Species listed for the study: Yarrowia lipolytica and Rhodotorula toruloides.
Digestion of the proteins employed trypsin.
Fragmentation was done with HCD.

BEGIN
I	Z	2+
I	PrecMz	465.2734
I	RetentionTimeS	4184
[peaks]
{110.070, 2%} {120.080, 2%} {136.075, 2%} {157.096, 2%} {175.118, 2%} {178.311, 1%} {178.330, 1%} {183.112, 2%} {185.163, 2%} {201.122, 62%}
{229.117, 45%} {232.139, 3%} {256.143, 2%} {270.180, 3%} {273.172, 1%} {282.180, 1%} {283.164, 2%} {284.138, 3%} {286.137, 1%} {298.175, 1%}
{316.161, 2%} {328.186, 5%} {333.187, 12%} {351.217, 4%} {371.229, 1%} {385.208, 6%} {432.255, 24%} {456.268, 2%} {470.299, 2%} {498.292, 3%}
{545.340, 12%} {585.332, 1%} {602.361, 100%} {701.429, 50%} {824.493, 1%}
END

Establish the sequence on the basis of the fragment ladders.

The precursor has m/z 465.2734 and charge 2+, which gives a neutral mass of 928.532 Da.

y ions: C-terminus first, starting mass water plus a proton (19.018):
y1 175.118: +156.100 = R
y2 232.139: +57.021 = G
y3 333.187: +101.048 = T
y4 432.255: +99.068 = V
y5 545.340: +113.085 = L/I
y6 602.361: +57.021 = G
y7 701.429: +99.068 = V
Intact peptide (MH+) less the final y ion: 228.11 = a gap that fits D + L/I, or E + V, or M + P (order open)

b ions: N-terminus first, starting mass one proton (1.007):
b2 229.117: +228.110 = a gap that fits D + L/I, or E + V, or M + P (order open)
b3 328.186: +99.069 = V
b4 385.208: +57.022 = G
b5 498.292: +113.084 = L/I

That gives {228.110}VGLVTGR; these steps do not settle the rest. Mass does not tell L from I, so L stands for either.

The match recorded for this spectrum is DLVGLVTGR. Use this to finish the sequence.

228.110 = DL (calculated 228.111)
The peptide's calculated mass is 928.534 Da.

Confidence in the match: 0.99
Assignments: 157.096 internal VG, 175.118 y1, 201.122 a2, 229.117 b2, 232.139 y2, 270.180 internal LVG, 273.172 y5++, 316.161 y3-NH3, 328.186 b3, 333.187 y3, 351.217 y7++, 371.229 internal GLVT, 385.208 b4, 432.255 y4, 456.268 p-H2O++, 470.299 a5, 498.292 b5, 545.340 y5, 585.332 y6-NH3, 602.361 y6, 701.429 y7